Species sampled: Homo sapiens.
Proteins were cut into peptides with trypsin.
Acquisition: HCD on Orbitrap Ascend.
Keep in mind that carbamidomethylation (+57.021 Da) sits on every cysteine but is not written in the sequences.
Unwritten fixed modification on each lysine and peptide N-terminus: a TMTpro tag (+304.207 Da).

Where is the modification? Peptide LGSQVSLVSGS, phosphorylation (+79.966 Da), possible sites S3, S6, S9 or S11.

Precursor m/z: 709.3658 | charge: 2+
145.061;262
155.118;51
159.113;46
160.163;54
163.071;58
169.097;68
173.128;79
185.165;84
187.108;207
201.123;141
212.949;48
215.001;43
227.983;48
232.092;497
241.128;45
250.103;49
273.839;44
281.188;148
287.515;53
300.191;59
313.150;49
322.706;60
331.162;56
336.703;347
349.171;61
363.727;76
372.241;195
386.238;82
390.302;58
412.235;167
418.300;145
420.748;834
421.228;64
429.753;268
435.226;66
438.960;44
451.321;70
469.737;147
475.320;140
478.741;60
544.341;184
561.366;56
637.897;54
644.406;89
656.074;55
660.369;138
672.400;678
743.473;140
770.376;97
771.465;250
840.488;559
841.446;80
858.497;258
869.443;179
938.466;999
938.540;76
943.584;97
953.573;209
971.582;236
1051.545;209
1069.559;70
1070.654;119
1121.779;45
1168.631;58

Evidence: b4 at 770.376 and b5 at 869.443. Fits S3. Does not fit S6. Ion evidence (b4 at 770.376, b5 at 869.443 and b7 at 1069.559) fits S3, not S9. Compatible with b4 at 770.376, b5 at 869.443 and b7 at 1069.559: S3. Not compatible: S11. The modification is located at S3, i.e. LGS[+79.9663]QVSLVSGS.

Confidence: firm
Explained peaks: 145.06: y2-H2O; 159.11: VS-CO internal; 163.07: y2; 169.10: VS-H2O internal; 173.13: SL-CO internal; 187.11: VS internal; 201.12: SL internal; 232.09: y3-H2O; 250.10: y3; 300.19: VSL internal; 331.16: y4-H2O; 349.17: y4; 390.30: a1; 418.30: b1; 475.32: b2; 544.34: b3-H3PO4; 672.40: b4-H3PO4; 770.38: b4; 771.47: b5-H3PO4; 841.45: a5; 858.50: b6-H3PO4; 869.44: b5; 938.47: b6-H2O; 971.58: b7-H3PO4; 1051.55: b7-H2O; 1069.56: b7; 1070.65: b8-H3PO4; 1168.63: b8